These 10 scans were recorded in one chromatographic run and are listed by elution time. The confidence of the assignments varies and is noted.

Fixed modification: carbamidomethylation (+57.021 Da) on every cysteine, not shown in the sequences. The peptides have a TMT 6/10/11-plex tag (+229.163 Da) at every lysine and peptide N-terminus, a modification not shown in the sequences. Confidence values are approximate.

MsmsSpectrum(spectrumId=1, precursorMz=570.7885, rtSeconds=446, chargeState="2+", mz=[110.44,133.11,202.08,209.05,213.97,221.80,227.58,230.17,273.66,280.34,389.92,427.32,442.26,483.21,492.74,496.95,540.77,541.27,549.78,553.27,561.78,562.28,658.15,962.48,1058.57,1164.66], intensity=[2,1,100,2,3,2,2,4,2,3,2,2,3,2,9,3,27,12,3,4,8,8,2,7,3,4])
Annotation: no assignments
Call: unidentified

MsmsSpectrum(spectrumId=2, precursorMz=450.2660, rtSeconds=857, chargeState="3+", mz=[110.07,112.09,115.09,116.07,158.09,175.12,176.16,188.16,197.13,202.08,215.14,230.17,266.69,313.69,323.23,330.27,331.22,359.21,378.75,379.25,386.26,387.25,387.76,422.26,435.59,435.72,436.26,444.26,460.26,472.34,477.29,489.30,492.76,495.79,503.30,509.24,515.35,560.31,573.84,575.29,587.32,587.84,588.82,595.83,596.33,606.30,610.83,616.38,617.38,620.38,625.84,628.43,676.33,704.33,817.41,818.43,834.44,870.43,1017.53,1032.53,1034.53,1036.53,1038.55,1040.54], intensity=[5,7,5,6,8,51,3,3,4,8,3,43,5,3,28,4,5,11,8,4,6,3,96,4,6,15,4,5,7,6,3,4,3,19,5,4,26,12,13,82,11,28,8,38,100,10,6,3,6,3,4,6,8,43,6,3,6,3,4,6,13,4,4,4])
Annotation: {"175.12": "y1+ +R", "266.69": "y2++ +K", "323.23": "y3++ +I", "387.76": "y4++ +E", "495.79": "y6++ +TD", "359.21": "b1+ +E", "460.26": "b2+ +T", "575.29": "b3+ +D", "704.33": "b4+ +E", "817.41": "b5+ +I", "587.84": "b6++ +K", "158.09": "y1-NH3+", "515.35": "y2-NH3+", "628.43": "y3-NH3+", "378.75": "y4-H2O++", "436.26": "y5-H2O++", "331.22": "a1+", "676.33": "a4+", "444.26": "p-H2O+++", "112.09": "imm(R-NH3)", "230.17": "whole tag"}
Call: ETDEIKR (confidence 0.90)
Precursor error: -0.2 ppm
Backbone bonds with an ion: 6 of 6
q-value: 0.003

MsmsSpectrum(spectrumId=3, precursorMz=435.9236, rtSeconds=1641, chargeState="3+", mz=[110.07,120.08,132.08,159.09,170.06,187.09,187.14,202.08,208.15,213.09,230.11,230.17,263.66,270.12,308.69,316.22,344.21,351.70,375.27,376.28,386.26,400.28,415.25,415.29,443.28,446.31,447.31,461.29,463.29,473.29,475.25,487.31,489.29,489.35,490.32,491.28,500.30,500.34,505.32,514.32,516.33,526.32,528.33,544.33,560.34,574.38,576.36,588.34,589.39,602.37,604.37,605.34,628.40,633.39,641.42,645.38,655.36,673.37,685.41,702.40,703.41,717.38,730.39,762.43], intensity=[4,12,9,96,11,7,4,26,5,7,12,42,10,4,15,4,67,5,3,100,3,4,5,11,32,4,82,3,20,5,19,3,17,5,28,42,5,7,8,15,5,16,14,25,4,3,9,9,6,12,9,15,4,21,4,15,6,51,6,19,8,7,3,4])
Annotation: {"376.28": "y1+ +K", "447.31": "y2+ +A", "633.39": "y3+ +W", "762.43": "y4+ +E", "344.21": "b1+ +N", "443.28": "b2+ +V", "544.33": "b3+ +T", "673.37": "b4+ +E", "308.69": "y3-NH3++", "526.32": "b3-H2O+", "655.36": "b4-H2O+", "316.22": "a1+", "415.29": "a2+", "516.33": "a3+", "645.38": "a4+", "159.09": "imm(W)", "230.17": "whole tag"}
Call: NVTEWAK (confidence 0.95)
Precursor error: -0.4 ppm
Backbone bonds with an ion: 6 of 6
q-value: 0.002

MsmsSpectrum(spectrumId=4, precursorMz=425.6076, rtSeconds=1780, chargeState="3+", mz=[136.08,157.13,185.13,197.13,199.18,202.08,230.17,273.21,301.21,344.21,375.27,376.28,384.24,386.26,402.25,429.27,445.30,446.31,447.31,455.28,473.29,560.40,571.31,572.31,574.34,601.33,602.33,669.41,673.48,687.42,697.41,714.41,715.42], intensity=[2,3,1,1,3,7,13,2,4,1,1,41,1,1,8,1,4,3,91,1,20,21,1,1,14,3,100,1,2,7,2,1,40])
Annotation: {"376.28": "y1+ +K", "447.31": "y2+ +A", "560.40": "y3+ +L", "673.48": "y4+ +L", "301.21": "b1+ +A", "402.25": "b2+ +T", "473.29": "b3+ +A", "602.33": "b4+ +E", "715.42": "b5+ +L", "384.24": "b2-H2O+", "455.28": "b3-H2O+", "697.41": "b5-H2O+", "273.21": "a1+", "445.30": "a3+", "574.34": "a4+", "687.42": "a5+", "157.13": "internal LA-CO", "185.13": "internal LA", "230.17": "whole tag"}
Call: ATAELLAK (confidence 0.99)
Precursor error: -0.1 ppm
Backbone bonds with an ion: 7 of 7
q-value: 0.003

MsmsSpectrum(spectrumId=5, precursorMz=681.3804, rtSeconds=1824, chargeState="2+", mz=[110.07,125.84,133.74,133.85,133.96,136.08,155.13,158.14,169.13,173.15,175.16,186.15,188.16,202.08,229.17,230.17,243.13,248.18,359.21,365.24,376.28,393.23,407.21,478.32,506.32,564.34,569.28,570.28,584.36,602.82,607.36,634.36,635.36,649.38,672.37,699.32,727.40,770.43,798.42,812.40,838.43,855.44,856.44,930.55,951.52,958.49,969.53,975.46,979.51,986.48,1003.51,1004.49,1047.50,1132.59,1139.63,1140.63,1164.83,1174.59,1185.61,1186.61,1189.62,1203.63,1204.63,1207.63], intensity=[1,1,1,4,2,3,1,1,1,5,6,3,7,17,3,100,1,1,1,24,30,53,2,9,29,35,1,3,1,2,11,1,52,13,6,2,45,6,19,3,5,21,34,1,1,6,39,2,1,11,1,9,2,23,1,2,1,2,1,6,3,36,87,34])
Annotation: {"376.28": "y1+ +K", "564.34": "y3+ +GM", "727.40": "y4+ +Y", "856.44": "y5+ +E", "969.53": "y6+ +L", "393.23": "b1+ +Y", "506.32": "b2+ +L", "635.36": "b3+ +E", "798.42": "b4+ +Y", "855.44": "b5+ +G", "986.48": "b6+ +M", "838.43": "y5-H2O+", "951.52": "y6-H2O+", "365.24": "a1+", "478.32": "a2+", "607.36": "a3+", "770.43": "a4+", "958.49": "a6+", "672.37": "p-H2O++", "243.13": "internal LE", "136.08": "imm(Y)", "230.17": "whole tag"}
Call: YLEYGMK (confidence 0.90)
Precursor error: -0.3 ppm
Backbone bonds with an ion: 6 of 6
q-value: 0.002

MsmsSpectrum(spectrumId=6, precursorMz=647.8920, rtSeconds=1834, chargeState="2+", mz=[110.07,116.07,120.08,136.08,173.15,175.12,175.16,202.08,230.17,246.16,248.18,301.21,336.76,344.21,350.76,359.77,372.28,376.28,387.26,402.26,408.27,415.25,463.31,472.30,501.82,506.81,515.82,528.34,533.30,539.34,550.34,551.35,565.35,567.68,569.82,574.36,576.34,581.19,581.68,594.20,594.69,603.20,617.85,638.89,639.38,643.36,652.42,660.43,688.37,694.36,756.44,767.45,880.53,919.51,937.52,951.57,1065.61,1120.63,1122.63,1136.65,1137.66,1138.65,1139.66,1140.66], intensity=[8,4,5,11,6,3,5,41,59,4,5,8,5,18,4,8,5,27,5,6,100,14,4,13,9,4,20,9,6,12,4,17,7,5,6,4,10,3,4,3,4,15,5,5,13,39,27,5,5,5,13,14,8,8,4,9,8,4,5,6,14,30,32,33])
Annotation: {"376.28": "y1+ +K", "539.34": "y2+ +Y", "652.42": "y3+ +L", "767.45": "y4+ +D", "880.53": "y5+ +L", "951.57": "y6+ +A", "344.21": "b1+ +N", "415.25": "b2+ +A", "528.34": "b3+ +L", "643.36": "b4+ +D", "756.44": "b5+ +L", "919.51": "b6+ +Y", "387.26": "a2+", "638.89": "p-H2O++", "639.38": "p-NH3++", "136.08": "imm(Y)", "230.17": "whole tag"}
Call: NALDLYK (confidence 0.90)
Precursor error: -0.3 ppm
Backbone bonds with an ion: 6 of 6
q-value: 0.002

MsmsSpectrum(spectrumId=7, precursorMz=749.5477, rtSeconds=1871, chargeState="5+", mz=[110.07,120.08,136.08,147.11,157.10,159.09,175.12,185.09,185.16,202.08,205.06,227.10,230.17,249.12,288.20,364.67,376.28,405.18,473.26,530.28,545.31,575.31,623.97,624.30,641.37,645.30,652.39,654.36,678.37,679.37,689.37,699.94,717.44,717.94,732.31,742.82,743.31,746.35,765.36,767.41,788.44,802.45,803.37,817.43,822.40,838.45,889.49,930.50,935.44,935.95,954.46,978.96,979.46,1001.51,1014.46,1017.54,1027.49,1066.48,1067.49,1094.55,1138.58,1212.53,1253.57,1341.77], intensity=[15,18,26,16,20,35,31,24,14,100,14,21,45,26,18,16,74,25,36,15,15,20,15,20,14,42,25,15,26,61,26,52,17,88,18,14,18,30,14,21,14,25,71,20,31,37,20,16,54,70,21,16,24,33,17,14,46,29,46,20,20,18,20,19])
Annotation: no assignments
Call: unassigned

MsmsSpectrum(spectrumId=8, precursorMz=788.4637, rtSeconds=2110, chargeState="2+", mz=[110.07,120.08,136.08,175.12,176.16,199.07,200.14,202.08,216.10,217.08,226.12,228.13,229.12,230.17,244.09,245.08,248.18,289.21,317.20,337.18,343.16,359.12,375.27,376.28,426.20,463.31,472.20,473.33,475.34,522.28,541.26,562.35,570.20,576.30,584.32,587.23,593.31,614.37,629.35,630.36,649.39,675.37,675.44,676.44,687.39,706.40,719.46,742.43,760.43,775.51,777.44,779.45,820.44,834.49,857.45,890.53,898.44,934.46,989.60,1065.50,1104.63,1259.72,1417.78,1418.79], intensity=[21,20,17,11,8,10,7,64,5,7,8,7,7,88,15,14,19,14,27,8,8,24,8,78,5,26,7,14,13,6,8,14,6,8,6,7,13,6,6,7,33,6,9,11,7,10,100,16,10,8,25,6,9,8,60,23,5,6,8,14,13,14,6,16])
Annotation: {"376.28": "y1+ +K", "475.34": "y2+ +V", "719.46": "y4+ +PF", "834.49": "y5+ +D", "1259.72": "y9+", "630.36": "y9++", "317.20": "b1+ +S", "629.35": "b4+ +PQS", "742.43": "b5+ +L", "857.45": "b6+ +D", "289.21": "a1+", "779.45": "p-H2O++", "541.26": "internal PQSLD", "120.08": "imm(F)", "230.17": "whole tag"}
Call: SPQSLDPFVK (confidence 0.65)

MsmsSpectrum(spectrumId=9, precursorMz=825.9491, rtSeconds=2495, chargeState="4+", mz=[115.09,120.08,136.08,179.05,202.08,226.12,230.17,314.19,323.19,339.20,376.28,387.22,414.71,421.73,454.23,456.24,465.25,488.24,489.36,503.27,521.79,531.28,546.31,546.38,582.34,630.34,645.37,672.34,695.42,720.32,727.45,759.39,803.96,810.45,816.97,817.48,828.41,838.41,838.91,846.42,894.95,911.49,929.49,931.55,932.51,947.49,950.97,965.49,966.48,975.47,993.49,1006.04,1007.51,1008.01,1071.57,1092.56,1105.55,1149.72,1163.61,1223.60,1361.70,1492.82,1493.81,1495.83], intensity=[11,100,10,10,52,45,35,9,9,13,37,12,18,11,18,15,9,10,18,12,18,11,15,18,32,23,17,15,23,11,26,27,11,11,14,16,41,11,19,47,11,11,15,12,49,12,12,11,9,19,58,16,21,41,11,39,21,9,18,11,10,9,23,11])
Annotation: {"376.28": "y1+ +K", "932.51": "y12++", "1006.04": "y13++ +F", "1071.57": "y14++ +M", "1492.82": "y23++", "546.31": "b4+", "645.37": "b5+ +V", "947.49": "b8+ +QSS", "929.49": "b8-H2O+", "387.22": "internal SSLV", "454.23": "internal PINE", "120.08": "imm(F)", "230.17": "whole tag"}
Call: SAASVQSSLVMFPINEFGSEEQKK (confidence 0.90)
Precursor error: -0.2 ppm
Backbone bonds with an ion: 8 of 23
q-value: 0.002

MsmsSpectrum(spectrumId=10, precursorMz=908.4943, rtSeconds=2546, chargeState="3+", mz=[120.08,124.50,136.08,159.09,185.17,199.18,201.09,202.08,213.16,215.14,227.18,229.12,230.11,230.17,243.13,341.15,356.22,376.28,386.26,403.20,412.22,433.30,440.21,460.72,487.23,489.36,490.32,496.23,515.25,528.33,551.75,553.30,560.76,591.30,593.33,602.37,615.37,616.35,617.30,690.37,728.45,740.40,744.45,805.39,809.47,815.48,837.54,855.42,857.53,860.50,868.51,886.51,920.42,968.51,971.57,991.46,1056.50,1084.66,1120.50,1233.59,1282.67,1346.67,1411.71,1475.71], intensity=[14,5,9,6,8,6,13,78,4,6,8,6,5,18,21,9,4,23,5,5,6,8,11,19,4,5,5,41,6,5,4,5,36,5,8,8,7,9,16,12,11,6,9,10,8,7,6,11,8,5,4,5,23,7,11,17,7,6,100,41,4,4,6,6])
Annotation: {"376.28": "y1+ +K", "433.30": "y2+ +G", "593.33": "y3+ +C", "740.40": "y4+ +F", "855.42": "y5+ +D", "968.51": "y6+ +L", "744.45": "b6+", "857.53": "b7+ +I", "971.57": "b9+ +GG", "1084.66": "b10+ +I", "120.08": "imm(F)", "230.17": "whole tag"}
Call: SVAGSLIGGIAETQELLDFCGK (confidence 0.90)
Precursor error: -0.2 ppm
Backbone bonds with an ion: 10 of 21
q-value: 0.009

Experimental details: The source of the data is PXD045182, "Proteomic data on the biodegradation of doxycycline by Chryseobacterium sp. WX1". Organism(s): Chryseobacterium sp. P567. Proteolysis was carried out with trypsin. Spectra from Orbitrap Exploris 480, fragmentation method HCD.